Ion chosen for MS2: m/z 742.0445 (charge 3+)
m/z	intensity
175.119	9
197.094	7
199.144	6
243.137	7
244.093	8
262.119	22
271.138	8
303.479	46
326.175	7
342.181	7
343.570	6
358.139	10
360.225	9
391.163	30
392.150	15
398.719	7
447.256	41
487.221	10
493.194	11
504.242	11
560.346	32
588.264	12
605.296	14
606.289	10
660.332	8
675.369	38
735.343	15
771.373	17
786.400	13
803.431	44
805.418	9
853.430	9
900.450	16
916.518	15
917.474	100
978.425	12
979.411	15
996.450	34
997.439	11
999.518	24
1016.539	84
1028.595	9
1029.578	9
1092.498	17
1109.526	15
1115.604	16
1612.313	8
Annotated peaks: 360.225: y3; 447.256: y4; 560.346: y5; 675.369: y6; 803.431: y7; 917.474: y8; 1016.539: y9; 1115.604: y10; 262.119: b2; 391.163: b3; 504.242: b4; 605.296: b5; 996.450: b8; 1109.526: b9; 786.400: y7-NH3; 900.450: y8-NH3; 999.518: y9-NH3; 487.221: b4-NH3; 588.264: b5-NH3; 735.343: b6-NH3; 978.425: b8-H2O; 979.411: b8-NH3; 1092.498: b9-NH3; 199.144: int(VV); 243.137: int(EL); 244.093: int(NE); 342.181: int(VNQ); 358.139: int(NQD); 392.150: int(FED); 493.194: int(TFED)
Peptide matches:
1) FNELTFEDLVVNQDISNVK (99%)
Matched intensity: 78%
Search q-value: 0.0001
Species: Drosophila melanogaster
Observed mass: 2223.112 Da

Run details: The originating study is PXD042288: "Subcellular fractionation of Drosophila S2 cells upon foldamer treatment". Sample species: Drosophila melanogaster. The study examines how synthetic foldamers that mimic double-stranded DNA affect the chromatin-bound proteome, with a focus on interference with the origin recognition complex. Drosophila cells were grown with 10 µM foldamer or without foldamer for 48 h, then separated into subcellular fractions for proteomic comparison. The sample: material: cultured cells; medium: Schneider's Drosophila medium; time: 48 h. Digestion was done with trypsin. The instrument was Q Exactive HF, and the fragmentation method was HCD.